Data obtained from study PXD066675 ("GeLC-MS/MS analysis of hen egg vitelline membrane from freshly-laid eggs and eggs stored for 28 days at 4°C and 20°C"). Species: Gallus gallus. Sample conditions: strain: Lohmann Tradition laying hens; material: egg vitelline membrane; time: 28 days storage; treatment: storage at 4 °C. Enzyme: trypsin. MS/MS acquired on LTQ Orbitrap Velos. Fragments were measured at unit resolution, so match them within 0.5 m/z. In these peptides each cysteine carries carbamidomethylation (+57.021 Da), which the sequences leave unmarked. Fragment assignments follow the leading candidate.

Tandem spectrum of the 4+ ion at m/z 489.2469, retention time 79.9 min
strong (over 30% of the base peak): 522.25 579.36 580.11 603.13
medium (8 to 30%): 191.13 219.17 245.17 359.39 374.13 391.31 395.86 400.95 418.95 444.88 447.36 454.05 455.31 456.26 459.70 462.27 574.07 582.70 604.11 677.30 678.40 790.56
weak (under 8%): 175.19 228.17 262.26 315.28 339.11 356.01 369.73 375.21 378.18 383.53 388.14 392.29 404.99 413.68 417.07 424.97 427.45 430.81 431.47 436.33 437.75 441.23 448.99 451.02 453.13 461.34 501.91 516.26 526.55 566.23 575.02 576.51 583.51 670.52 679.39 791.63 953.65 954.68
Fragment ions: -
Candidate peptides: unassigned
Neutral mass: 1952.958 Da